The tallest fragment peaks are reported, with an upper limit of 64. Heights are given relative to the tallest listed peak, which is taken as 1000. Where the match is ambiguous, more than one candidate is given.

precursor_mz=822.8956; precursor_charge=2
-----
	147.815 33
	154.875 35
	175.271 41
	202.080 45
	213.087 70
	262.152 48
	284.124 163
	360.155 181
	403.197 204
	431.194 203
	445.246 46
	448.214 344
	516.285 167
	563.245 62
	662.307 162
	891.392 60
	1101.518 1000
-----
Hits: {"APDFIPINDVN[Deamidated]GESR": "very strong, 99%"}
Modified residues: deamidation on N11 | Elemental formula: C71H109N19O26 | Mass error: -1.5 ppm | Bond coverage: 8 of 14 | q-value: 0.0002 | Protein: polynucleotide adenylyltransferase (LOC113493932, A0A7E5VHG2) | Protein positions: 48-62 | Species: Trichoplusia ni | Order not fixed by the main ion series: A1-D3, P6-I7, N8-D9, G12-E13, S14-R15
Labelled peaks: y2 262.15 | y4 448.21 | y5 563.25 | y6 662.31 | y8 891.39 | y10 1101.52 | b3 284.12 | b4 431.19 | a4 403.20 | int PD 213.09 | int PDF 360.16

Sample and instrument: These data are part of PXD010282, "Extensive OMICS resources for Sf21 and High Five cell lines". The study's record names Spodoptera frugiperda and Trichoplusia ni. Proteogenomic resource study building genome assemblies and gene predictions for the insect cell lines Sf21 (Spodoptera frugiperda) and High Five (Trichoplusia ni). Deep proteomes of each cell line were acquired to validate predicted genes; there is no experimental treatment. Protein cleavage by trypsin. Multiply charged fragments may be listed at their singly charged m/z, since the data were charge-deconvoluted.